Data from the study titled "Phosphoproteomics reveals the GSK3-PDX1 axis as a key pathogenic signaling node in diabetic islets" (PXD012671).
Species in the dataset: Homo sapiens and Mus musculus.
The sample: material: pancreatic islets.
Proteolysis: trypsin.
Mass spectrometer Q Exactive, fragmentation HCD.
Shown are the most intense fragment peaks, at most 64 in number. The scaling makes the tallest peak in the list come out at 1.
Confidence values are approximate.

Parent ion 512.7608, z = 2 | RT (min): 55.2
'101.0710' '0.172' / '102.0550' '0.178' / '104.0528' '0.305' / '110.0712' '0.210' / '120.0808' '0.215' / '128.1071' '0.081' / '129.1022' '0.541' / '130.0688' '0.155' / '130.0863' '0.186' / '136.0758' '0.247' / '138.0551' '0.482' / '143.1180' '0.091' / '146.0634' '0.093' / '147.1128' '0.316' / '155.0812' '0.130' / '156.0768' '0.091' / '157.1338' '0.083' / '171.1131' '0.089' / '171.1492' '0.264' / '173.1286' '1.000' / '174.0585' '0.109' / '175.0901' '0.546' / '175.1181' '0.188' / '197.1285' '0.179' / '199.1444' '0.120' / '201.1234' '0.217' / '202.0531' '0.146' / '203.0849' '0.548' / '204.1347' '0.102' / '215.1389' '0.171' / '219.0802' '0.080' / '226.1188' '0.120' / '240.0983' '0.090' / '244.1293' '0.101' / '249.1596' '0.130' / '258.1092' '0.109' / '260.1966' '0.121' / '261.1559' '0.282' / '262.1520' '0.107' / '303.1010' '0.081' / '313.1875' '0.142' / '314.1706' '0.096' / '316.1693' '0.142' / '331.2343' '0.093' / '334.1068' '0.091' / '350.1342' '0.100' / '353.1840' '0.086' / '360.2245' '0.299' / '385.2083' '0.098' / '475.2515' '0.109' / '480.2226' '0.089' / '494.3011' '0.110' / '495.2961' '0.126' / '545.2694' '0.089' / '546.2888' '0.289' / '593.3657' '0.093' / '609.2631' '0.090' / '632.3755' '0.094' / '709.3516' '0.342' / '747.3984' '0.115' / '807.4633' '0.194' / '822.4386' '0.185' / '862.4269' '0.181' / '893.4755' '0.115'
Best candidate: MALYADVGGK [confident]
Modified residues: none
Formula: C45H73N11O14S
Calculated mass: 1023.5059 Da
Precursor error: +1.1 ppm
Bonds covered: 9 of 9
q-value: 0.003
From protein: Translocon-associated protein subunit delta (SSR4, P51571)
Residues: 64-73
Species: Homo sapiens
Measured neutral mass: 1023.507 Da
Labelled peaks: 104.0528 (imm. M) | 129.1022 (y1-H2O) | 130.0863 (y1-NH3) | 136.0758 (imm. Y) | 147.1128 (y1) | 175.0901 (a2) | 203.0849 (b2) | 204.1347 (y2) | 244.1293 (y3-NH3) | 261.1559 (y3) | 316.1693 (b3) | 350.1342 (internal YAD) | 360.2245 (y4) | 475.2515 (y5) | 546.2888 (y6) | 709.3516 (y7) | 822.4386 (y8) | 893.4755 (y9)